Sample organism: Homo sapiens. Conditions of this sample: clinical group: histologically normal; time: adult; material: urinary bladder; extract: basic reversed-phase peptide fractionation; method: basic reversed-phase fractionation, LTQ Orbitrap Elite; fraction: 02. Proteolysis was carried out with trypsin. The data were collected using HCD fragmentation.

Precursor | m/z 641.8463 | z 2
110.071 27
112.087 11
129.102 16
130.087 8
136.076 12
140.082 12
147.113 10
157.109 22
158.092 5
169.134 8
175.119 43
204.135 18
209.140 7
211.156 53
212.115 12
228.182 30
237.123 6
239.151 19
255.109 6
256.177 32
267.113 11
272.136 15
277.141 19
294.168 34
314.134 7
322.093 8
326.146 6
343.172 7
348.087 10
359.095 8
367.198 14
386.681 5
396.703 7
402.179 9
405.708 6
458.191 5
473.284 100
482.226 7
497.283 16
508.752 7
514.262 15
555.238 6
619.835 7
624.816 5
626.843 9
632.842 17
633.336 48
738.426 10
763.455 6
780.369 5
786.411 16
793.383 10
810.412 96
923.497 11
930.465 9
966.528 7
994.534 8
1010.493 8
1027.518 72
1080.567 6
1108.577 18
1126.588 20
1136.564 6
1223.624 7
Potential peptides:
- RVPGSPTN[+0.9840]LANR (99%)
Chemical formula: C53H91N19O18
Calculated mass: 1281.6789 Da
Precursor mass error: -0.7 ppm
Matched intensity: 62%
Backbone bonds with an ion: 8 of 11
Organism: Homo sapiens
Order not fixed by the main ion series: G4-S5, P6-N8
Assignments:
112.087 → R-NH3 immonium
157.109 → y1-H2O
158.092 → y1-NH3
175.119 → y1
228.182 → a2
239.151 → b2-NH3
256.177 → b2
272.136 → y2-NH3
314.134 → int(PTN[+0.9840])
343.172 → y3-NH3
396.703 → b8-H2O^2
405.708 → b8^2
473.284 → y4
497.283 → b5
514.262 → y10^2
555.238 → int(PGSPTN[+0.9840])
632.842 → precursor-H2O^2
633.336 → precursor-NH3^2
786.411 → y7
793.383 → b8-NH3
810.412 → b8
923.497 → b9
930.465 → y9
994.534 → b10
1010.493 → y10-NH3
1027.518 → y10
1108.577 → b11
1126.588 → y11